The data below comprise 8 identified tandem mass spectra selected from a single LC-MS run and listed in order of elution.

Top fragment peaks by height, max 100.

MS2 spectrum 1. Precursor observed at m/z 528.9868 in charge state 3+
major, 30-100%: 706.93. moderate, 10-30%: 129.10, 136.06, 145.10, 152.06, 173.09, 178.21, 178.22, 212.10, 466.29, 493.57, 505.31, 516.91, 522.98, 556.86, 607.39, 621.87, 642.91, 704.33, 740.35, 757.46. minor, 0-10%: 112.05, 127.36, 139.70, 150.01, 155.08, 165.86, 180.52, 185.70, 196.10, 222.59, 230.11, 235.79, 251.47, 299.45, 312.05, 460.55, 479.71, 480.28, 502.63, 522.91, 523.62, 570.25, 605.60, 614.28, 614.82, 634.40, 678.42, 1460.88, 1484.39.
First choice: ATGAATPKKSAKKTPK
Confidence in the match: good, 90%
Share of listed intensity explained: 49%
Bond coverage: 6 of 15
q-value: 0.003
Protein: Histone H1.4 (H1-4, P10412)
Residues the ladder does not order: P7-K16
Annotation:
706.93 → y14²⁺
145.10 → a2
757.46 → y15²⁺
505.31 → y15³⁺
129.10 → y1-H2O
642.91 → y12²⁺
522.98 → precursor-H2O³⁺
173.09 → b2
556.86 → y10²⁺
212.10 → b3-H2O
607.39 → y11²⁺
678.42 → y13²⁺
230.11 → b3
155.08 → b2-H2O

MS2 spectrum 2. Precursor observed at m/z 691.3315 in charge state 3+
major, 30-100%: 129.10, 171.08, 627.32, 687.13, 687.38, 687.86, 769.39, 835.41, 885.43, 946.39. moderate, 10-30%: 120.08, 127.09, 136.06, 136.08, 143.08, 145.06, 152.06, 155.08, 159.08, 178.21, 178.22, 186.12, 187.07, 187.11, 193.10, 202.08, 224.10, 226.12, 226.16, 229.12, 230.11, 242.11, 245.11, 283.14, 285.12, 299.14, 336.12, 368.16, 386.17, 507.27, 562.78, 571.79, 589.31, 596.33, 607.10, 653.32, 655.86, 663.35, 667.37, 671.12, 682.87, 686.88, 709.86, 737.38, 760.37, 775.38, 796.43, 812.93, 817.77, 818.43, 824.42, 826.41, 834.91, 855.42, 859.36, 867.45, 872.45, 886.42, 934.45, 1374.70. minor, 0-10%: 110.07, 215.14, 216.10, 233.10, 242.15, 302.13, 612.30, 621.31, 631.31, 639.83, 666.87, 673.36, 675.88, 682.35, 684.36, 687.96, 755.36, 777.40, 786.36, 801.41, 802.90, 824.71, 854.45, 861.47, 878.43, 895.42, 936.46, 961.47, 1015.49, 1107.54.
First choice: SGGTTMYPGIADRM[Oxidation]QKEIT
Confidence in the match: good, 90%
Share of listed intensity explained: 25%
Bond coverage: 6 of 18
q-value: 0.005
Residues the ladder does not order: S1-G2, P8-T19
Annotation:
687.86 → y12²⁺
769.39 → y13²⁺
885.43 → y15²⁺
835.41 → y14²⁺ M+1
136.08 → immonium Y
655.86 → y12-CH4SO²⁺
1374.70 → y12
834.91 → y14²⁺
386.17 → b5-H2O
145.06 → b2
737.38 → y13-CH4SO²⁺
202.08 → b3
285.12 → b4-H2O
215.14 → y2-H2O
216.10 → internal GGT
242.15 → internal GIA

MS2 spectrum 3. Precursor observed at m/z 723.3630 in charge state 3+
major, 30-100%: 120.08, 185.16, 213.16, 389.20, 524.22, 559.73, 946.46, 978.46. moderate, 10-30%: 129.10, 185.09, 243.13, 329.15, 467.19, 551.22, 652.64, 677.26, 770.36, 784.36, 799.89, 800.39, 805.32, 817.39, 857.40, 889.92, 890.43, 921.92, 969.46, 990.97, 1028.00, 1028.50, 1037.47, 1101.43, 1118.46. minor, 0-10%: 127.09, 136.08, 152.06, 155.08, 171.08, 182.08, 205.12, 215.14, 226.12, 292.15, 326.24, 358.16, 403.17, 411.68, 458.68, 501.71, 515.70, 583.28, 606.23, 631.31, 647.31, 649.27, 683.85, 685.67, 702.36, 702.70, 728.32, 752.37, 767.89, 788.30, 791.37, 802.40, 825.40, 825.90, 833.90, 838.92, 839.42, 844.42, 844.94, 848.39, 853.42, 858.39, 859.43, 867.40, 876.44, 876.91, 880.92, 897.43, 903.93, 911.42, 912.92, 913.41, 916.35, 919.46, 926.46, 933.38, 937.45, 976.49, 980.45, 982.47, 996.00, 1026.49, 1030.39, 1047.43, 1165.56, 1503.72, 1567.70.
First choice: IVLEDGTKM[Oxidation]KGYSFGHPSSV
Confidence in the match: firm, 99%
Share of listed intensity explained: 55%
Bond coverage: 13 of 19
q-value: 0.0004
Protein: Carbamoyl-phosphate synthase [ammonia], mitochondrial (CPS1, P31327)
Residues the ladder does not order: G6-M9, S13-F14, G15-H16, S19-V20
Annotation:
185.16 → a2
978.46 → y18²⁺
213.16 → b2
389.20 → y4
946.46 → y18-CH4SO²⁺
120.08 → immonium F
890.43 → b16²⁺
921.92 → y17²⁺
1028.50 → y19²⁺ M+1
652.64 → y18³⁺
800.39 → y15²⁺ M+1
857.40 → y16²⁺
799.89 → y15²⁺
185.09 → internal PS
817.39 → y8
1037.47 → y10
969.46 → y18-H2O²⁺
889.92 → y17-CH4SO²⁺
1028.00 → y19²⁺
243.13 → internal LE
913.41 → y17-NH3²⁺
825.90 → y16-CH4SO²⁺ M+1
136.08 → immonium Y
825.40 → y16-CH4SO²⁺
996.00 → y19-CH4SO²⁺
326.24 → b3
1165.56 → y11
685.67 → y19³⁺
980.45 → y9
912.92 → y17-H2O²⁺
583.28 → y6
767.89 → y15-CH4SO²⁺
791.37 → y15-NH3²⁺
205.12 → y2
215.14 → internal LE-CO
848.39 → y16-H2O²⁺
292.15 → y3
358.16 → internal LED

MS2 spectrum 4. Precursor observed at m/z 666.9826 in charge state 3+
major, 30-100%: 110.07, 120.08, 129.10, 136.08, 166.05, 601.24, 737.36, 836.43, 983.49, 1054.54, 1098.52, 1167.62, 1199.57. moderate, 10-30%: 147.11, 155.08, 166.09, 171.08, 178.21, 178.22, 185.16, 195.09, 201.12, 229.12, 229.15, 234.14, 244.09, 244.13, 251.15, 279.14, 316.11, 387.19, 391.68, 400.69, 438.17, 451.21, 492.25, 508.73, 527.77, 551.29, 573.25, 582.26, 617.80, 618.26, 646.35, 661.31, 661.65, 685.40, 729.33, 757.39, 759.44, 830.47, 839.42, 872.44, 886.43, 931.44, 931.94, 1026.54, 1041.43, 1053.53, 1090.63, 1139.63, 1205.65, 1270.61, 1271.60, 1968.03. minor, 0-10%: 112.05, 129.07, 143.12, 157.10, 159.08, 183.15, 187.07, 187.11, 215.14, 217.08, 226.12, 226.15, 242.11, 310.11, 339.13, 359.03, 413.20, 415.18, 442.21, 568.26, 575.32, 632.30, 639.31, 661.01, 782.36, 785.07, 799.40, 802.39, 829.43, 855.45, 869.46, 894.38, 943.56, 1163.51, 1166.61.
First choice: HGDQYKATDFVADRAGTF
Confidence in the match: firm, 99%
Share of listed intensity explained: 48%
Bond coverage: 13 of 17
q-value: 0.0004
Protein: Isocitrate dehydrogenase [NADP], mitochondrial (IDH2, P48735)
Residues the ladder does not order: A12-D13, R14-T17
Annotation:
737.36 → y7
836.43 → y8
983.49 → y9
136.08 → immonium Y
120.08 → immonium F
601.24 → b5
110.07 → immonium H
1098.52 → y10
1199.57 → y11
508.73 → b9²⁺
1271.60 → y12 M+1
400.69 → b7²⁺
1270.61 → y12
661.65 → precursor-NH3³⁺ M+1
551.29 → y5
729.33 → b6
391.68 → b7-H2O²⁺
931.94 → y17²⁺ M+1
195.09 → b2
573.25 → b10-H2O²⁺
582.26 → b10²⁺
166.09 → y1
492.25 → y9²⁺
931.44 → y17²⁺
438.17 → b4
661.31 → precursor-NH3³⁺
451.21 → b8²⁺
244.09 → internal DQ
159.08 → internal GT
1163.51 → b10
187.07 → internal AD
782.36 → b7-H2O
442.21 → b8-H2O²⁺
217.08 → internal TD
310.11 → b3
129.07 → internal AG

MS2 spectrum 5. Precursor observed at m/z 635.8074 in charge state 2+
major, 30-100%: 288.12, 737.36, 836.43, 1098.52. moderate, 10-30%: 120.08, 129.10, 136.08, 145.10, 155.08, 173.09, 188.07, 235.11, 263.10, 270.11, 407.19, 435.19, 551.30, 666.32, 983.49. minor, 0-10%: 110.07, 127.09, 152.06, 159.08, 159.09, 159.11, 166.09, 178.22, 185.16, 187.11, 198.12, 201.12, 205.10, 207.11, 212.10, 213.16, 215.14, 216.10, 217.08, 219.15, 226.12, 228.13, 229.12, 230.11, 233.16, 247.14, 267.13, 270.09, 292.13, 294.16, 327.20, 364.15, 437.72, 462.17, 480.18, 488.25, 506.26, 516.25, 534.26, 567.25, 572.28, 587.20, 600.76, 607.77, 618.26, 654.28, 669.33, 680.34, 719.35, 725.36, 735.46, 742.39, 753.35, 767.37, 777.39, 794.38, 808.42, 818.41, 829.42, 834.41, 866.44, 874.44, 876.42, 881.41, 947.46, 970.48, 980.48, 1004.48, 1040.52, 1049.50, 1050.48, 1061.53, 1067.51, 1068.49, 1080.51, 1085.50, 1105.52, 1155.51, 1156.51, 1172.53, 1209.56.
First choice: ATDFVADRAGTF
Confidence in the match: firm, 99%
Share of listed intensity explained: 61%
Bond coverage: 10 of 11
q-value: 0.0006
Protein: Isocitrate dehydrogenase [NADP], mitochondrial (IDH2, P48735)
Residues the ladder does not order: A1-T2
Annotation:
737.36 → y7
836.43 → y8
1098.52 → y10
288.12 → b3
983.49 → y9
270.11 → b3-H2O
120.08 → immonium F
666.32 → y6
407.19 → a4
173.09 → b2
235.11 → internal DF-CO
155.08 → b2-H2O
145.10 → a2
263.10 → internal DF
551.30 → y5
435.19 → b4
166.09 → y1
876.42 → b8
364.15 → internal TDF
818.41 → y8-H2O
719.35 → y7-H2O
267.13 → y2
1004.48 → b10
219.15 → internal FV-CO
506.26 → a5
516.25 → b5-H2O
1105.52 → b11
947.46 → b9
217.08 → internal TD
159.08 → internal GT
212.10 → internal AGT-H2O
534.26 → b5
247.14 → internal FV
1080.51 → y10-H2O
230.11 → internal AGT

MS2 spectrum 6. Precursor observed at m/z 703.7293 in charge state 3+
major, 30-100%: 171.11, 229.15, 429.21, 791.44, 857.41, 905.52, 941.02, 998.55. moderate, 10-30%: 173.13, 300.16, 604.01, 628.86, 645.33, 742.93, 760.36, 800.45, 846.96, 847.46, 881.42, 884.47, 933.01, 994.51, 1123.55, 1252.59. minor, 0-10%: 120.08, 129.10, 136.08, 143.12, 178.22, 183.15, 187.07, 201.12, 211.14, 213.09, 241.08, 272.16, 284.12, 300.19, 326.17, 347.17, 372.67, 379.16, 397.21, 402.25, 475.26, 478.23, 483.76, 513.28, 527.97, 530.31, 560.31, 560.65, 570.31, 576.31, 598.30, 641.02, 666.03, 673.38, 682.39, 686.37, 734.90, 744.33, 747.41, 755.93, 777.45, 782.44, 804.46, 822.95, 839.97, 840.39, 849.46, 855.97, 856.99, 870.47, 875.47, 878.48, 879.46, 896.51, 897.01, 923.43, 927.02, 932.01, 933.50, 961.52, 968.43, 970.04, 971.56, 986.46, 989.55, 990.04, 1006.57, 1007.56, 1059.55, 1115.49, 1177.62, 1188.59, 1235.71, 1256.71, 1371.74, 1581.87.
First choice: IGEPIDERGPIKTKQFAPI
Confidence in the match: firm, 99%
Share of listed intensity explained: 50%
Bond coverage: 10 of 18
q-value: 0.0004
Protein: ATP synthase F(1) complex subunit beta, mitochondrial (ATP5F1B, P06576)
Residues the ladder does not order: E7-I11, T13-F16, P18-I19
Annotation:
229.15 → y2
791.44 → y14-H2O²⁺
905.52 → y16²⁺
998.55 → y18²⁺
941.02 → b17²⁺
171.11 → b2
604.01 → y16³⁺
300.16 → b3
742.93 → y13²⁺
800.45 → y14²⁺
856.99 → y15²⁺
187.07 → internal GE
970.04 → y17²⁺
897.01 → y16-NH3²⁺
143.12 → a2
326.17 → internal PID
1177.62 → b11
932.01 → b17-H2O²⁺
990.04 → y18-NH3²⁺
1581.87 → y14-H2O
284.12 → internal GEP
300.19 → y3
120.08 → immonium F
211.14 → y2-H2O
272.16 → a3
397.21 → b4
822.95 → b15-H2O²⁺
804.46 → y7
666.03 → y18³⁺
475.26 → internal KQFA
961.52 → y17-NH3²⁺
347.17 → internal QFA

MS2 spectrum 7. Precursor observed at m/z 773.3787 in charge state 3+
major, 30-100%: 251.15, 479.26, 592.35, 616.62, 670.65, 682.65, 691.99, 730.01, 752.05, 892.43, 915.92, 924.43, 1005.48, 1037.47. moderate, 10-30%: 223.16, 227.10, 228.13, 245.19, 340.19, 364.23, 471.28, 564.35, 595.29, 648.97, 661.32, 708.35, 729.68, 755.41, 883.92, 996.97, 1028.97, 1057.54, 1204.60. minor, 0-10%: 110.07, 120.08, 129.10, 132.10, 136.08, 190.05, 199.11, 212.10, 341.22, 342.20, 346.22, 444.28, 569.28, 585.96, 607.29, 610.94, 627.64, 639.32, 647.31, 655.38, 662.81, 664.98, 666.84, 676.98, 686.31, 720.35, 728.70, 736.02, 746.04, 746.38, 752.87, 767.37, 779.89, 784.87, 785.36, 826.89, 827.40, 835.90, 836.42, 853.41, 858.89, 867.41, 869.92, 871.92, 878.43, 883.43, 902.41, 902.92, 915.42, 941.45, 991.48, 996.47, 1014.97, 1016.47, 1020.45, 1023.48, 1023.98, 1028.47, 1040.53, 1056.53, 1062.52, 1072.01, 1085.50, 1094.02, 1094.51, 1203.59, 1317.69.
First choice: [Acetyl]-M[Oxidation]NPDLRRERDSASFNPELL
Confidence in the match: good, 90%
Share of listed intensity explained: 26%
Bond coverage: 6 of 18
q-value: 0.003
Protein: Peroxisomal acyl-coenzyme A oxidase 1 (ACOX1, Q15067)
Residues the ladder does not order: N2-R6, R7-F14, P16-E17
Annotation:
924.43 → b15²⁺
1037.47 → b17²⁺
752.05 → precursor-CH4SO³⁺
915.92 → b15-NH3²⁺
1028.97 → b17-NH3²⁺
245.19 → y2
471.28 → y4
340.19 → internal PEL
915.42 → b15-H2O²⁺
120.08 → immonium F
1028.47 → b17-H2O²⁺
1094.51 → b18²⁺ M+1
858.89 → b14-NH3²⁺
867.41 → b14²⁺
1056.53 → y18-NH3²⁺
785.36 → b6
1094.02 → b18²⁺
132.10 → y1
662.81 → b10-NH3²⁺
190.05 → b1
1085.50 → b18-NH3²⁺
784.87 → b13-H2O²⁺

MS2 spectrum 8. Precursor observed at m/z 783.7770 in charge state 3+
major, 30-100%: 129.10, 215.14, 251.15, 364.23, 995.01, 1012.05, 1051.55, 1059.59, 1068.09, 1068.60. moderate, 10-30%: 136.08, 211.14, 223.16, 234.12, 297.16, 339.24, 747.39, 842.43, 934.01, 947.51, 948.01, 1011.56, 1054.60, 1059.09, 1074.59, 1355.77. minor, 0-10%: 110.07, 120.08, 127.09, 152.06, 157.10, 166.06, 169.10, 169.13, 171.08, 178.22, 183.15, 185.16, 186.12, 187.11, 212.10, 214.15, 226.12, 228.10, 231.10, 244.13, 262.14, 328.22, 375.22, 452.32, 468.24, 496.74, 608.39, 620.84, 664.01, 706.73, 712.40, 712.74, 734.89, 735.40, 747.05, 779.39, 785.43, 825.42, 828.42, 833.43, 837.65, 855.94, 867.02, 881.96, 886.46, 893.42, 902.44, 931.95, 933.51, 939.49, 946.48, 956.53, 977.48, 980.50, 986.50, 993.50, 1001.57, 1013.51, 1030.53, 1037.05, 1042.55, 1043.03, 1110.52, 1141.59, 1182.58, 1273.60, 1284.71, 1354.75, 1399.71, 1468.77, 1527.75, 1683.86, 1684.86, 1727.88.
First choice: DGTEGLVRGQKVLDSGAPIKIPV
Confidence in the match: good, 90%
Share of listed intensity explained: 33%
Bond coverage: 9 of 22
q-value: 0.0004
Protein: ATP synthase F(1) complex subunit beta, mitochondrial (ATP5F1B, P06576)
Residues the ladder does not order: D1-R8, G9-Q10, L13-D14, S15-A17, P18-I19, P22-V23
Annotation:
215.14 → y2
1068.60 → b21²⁺ M+1
1059.59 → b21-NH3²⁺
1068.09 → b21²⁺
948.01 → b19²⁺ M+1
947.51 → b19²⁺
1059.09 → b21-H2O²⁺
339.24 → internal PIK
1011.56 → b20²⁺
842.43 → b17²⁺
1013.51 → b10
1684.86 → b17 M+1
828.42 → b8
833.43 → b17-H2O²⁺
328.22 → y3
1468.77 → b14
226.12 → internal GAP
1683.86 → b17
881.96 → b18-H2O²⁺
620.84 → b12²⁺
1141.59 → b11
452.32 → internal PIKI
735.40 → b14²⁺ M+1
734.89 → b14²⁺

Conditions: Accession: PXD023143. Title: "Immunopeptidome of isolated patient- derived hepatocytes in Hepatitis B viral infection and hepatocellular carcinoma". Sample from Homo sapiens. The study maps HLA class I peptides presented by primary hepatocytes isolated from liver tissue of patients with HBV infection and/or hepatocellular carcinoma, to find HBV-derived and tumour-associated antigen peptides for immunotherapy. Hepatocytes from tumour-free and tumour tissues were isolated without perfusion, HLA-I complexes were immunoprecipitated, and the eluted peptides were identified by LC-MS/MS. Sample conditions: extract: HLA-I bound peptides (immunoprecipitation). Note that the peptides were measured with no protease digestion. For these measurements the instrument was Orbitrap Fusion Lumos and fragmentation was done by HCD.